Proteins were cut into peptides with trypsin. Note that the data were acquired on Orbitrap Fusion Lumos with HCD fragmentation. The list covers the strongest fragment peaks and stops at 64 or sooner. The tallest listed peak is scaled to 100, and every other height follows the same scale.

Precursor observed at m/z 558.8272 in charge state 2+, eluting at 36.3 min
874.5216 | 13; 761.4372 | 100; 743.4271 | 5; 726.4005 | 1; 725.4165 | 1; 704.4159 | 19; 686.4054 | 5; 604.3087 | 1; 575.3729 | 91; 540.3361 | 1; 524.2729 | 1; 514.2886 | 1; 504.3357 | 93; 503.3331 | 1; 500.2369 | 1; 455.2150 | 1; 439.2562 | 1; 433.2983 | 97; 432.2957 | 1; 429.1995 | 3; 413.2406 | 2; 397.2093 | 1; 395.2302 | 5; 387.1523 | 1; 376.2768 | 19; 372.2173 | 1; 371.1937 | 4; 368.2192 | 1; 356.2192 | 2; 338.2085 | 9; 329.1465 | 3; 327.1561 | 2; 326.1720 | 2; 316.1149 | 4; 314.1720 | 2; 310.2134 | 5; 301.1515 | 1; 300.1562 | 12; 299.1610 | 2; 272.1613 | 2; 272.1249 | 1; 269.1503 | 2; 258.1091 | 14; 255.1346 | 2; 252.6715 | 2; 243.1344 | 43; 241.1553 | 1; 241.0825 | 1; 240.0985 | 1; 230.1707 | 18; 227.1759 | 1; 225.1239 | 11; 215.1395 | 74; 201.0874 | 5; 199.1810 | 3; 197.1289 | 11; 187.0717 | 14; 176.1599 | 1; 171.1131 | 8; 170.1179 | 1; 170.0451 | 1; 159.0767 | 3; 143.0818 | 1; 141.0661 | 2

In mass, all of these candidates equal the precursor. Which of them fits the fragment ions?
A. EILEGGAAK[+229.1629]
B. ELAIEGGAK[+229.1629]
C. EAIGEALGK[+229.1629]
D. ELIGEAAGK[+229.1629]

Candidate D.

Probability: 0.99
Assignments: 761.44 = y6; 433.30 = y2; 504.34 = y3; 575.37 = y4; 215.14 = a2; 243.13 = b2; 704.42 = y5; 376.28 = y1; 230.17 = cleaved tag; 258.11 = int(GEA); 187.07 = int(GE); 874.52 = y7; 300.16 = int(IGE); 225.12 = b2-H2O; 338.21 = b3-H2O; 171.11 = int(IG); 743.43 = y6-H2O; 395.23 = b4-H2O; 201.09 = int(EA); 686.41 = y5-H2O; 371.19 = int(IGEA); 199.18 = int(LI-CO); 329.15 = int(GEAA); 159.08 = int(GE-CO); 413.24 = b4; 356.22 = b3; 227.18 = int(LI); 524.27 = b5-H2O; 372.22 = y6-H2O^2+; 240.10 = int(GEA-H2O); 143.08 = int(AA); 272.12 = int(EAA)